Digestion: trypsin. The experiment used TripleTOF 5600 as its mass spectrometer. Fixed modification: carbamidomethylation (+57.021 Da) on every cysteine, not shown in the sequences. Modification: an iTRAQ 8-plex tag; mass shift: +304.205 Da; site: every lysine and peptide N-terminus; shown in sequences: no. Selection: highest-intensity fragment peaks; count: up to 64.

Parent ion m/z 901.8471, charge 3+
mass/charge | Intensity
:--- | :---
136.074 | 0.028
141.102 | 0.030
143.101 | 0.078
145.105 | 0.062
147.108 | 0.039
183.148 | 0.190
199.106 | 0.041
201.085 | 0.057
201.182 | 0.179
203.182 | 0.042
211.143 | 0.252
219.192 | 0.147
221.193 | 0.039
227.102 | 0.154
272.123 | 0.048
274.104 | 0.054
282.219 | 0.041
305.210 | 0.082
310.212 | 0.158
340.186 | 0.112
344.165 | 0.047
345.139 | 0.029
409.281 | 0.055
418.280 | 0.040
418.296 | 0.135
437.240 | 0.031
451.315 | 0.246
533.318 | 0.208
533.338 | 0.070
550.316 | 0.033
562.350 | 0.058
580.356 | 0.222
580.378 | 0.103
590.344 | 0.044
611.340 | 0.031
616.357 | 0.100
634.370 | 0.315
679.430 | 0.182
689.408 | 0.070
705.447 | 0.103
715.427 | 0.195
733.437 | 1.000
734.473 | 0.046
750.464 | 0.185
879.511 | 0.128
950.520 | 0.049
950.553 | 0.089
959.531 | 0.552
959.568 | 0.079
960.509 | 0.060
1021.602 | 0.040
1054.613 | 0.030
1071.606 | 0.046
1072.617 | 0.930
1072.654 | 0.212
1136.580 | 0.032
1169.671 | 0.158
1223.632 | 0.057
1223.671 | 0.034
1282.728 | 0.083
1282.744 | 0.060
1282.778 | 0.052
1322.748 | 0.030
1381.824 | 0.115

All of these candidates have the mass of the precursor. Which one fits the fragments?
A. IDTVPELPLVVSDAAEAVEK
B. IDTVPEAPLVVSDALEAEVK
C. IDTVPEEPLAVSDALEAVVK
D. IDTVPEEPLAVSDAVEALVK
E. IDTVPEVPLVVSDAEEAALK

IDTVPELPLVVSDAAEAVEK, listed as A. Compare the matched b and y ions: 17 for A, 9 for B, 6 for C, 6 for D and 6 for E.

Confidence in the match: 0.99
Identified fragments:
b4	733.437
b7	1072.617
b6	959.531
b3	634.370
int(LP)	211.143
y1	451.315
y2	580.356
b2	533.318
b4-H2O	715.427
int(LP-CO)	183.148
y4	750.464
y3	679.430
int(PLV)	310.212
b8	1169.671
int(PE)	227.102
b1	418.296
y5	879.511
b10	1381.824
int(PEL)	340.186
a4	705.447
b3-H2O	616.357
y6	950.553
intact tag	305.210
b9	1282.744
y2-H2O	562.350
y9	1223.632
int(AE)	201.085
int(PLVV)	409.281
int(SDA)	274.104
int(AAE)	272.123
int(PE-CO)	199.106
y7	1021.602
int(PELP)	437.240
int(PLVVSD)	611.340
b7-H2O	1054.613
int(SDAA)	345.139